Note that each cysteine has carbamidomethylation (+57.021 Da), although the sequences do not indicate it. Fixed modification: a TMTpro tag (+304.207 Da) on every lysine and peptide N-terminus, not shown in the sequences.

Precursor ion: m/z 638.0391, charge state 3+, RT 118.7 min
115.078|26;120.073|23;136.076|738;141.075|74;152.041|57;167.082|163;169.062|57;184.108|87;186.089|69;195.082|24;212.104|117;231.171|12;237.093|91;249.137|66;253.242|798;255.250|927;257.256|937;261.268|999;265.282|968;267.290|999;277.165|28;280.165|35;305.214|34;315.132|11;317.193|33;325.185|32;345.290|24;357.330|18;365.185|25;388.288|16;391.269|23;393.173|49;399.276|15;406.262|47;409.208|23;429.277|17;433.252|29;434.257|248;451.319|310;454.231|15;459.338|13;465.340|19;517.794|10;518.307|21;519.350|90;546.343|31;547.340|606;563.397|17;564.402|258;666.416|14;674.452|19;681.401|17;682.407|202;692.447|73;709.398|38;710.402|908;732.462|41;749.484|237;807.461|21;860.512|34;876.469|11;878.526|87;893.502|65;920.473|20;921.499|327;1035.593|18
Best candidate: ELYPNLEGQLK
Conf.: 99%
Not ruled out: none
Mods: only the fixed ones
Chemical formula: C75[13C]14H144N16[15N]4O25
Calculated monoisotopic mass: 1911.0963 Da
Precursor mass error: -0.4 ppm
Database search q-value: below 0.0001
Measured neutral mass: 1911.095 Da
Annotation:
- imm(Y), 136.08
- intact tag, 305.21
- internal-EGQ, 315.13
- internal-PNL, 325.19
- a1, 406.26
- b1, 434.26
- y1, 451.32
- internal-PNLE, 454.23
- a2, 519.35
- b2, 547.34
- y2, 564.40
- y3-H2O, 674.45
- a3, 682.41
- b3, 710.40
- y4-NH3, 732.46
- y4, 749.48
- b4, 807.46
- y5-H2O, 860.51
- y5, 878.53
- a5, 893.50
- b5, 921.50

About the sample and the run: Source organism: Cricetulus griseus. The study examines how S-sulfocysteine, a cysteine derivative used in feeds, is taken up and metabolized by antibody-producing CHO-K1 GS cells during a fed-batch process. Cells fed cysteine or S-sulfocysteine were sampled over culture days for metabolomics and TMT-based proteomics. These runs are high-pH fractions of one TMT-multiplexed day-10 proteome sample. Sample conditions: run type: fraction series; strain: CHO-K1 GS; material: cells; extract: tryptic peptides, high pH reversed-phase fraction; fraction: fraction 3. Digestion of the proteins employed trypsin. The instrument used was timsTOF Pro.